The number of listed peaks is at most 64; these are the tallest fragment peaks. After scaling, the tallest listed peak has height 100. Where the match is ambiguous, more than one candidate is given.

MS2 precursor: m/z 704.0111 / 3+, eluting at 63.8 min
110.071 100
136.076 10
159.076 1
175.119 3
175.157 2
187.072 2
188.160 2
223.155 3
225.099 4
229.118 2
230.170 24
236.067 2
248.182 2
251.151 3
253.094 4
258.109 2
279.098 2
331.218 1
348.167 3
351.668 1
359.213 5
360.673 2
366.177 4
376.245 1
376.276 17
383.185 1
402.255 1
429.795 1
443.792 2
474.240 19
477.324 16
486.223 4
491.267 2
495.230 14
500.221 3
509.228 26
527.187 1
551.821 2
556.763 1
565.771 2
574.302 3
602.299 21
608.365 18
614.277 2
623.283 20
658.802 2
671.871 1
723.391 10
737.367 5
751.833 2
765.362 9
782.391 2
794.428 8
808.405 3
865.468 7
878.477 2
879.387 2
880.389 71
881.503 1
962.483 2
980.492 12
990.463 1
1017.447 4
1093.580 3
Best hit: [+229.1629]-EDQYDHLDAADMTK[+229.1629] (99%)
Modified residues: a TMT 6/10/11-plex tag on the N-terminus and a TMT 6/10/11-plex tag on K14
Formula: C84[13C]8H142N20[15N]2O32S
Calculated monoisotopic mass: 2109.0090 Da
Precursor mass error: +1.2 ppm
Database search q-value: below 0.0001
Protein match: Heat shock 70 kDa protein 4 (HSPA4, P34932)
Position in protein: 720-733
Protein's organism: Homo sapiens
Order not shown by the fragments: none
Marked peaks: 376.276 (y1), 477.324 (y2), 608.365 (y3), 723.391 (y4), 794.428 (y5), 865.468 (y6), 980.492 (y7), 1093.580 (y8), 359.213 (b1), 474.240 (b2), 602.299 (b3), 765.362 (b4), 880.389 (b5), 1017.447 (b6), 509.228 (b6(2+)), 565.771 (b7(2+)), 623.283 (b8(2+)), 658.802 (b9(2+)), 751.833 (b11(2+)), 962.483 (y7-H2O), 500.221 (b6-H2O(2+)), 556.763 (b7-H2O(2+)), 614.277 (b8-H2O(2+)), 331.218 (a1), 574.302 (a3), 737.367 (a4), 159.076 (DA-CO internal), 187.072 (DA internal), 223.155 (HL-CO internal), 225.099 (DH-CO internal), 229.118 (LD internal), 251.151 (HL internal), 253.094 (DH internal), 258.109 (DAA internal), 279.098 (YD internal), 366.177 (DHL internal), 110.071 (imm(H)), 136.076 (imm(Y)), 230.170 (cleaved tag)

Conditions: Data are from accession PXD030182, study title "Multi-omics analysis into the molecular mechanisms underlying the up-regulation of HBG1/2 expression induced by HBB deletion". organism=Homo sapiens. Sample conditions: strain: HUDEP2; material: cells; mixed conditions: wild type and HBB knockout. Proteolysis: trypsin. Instrument: LTQ Orbitrap, HCD.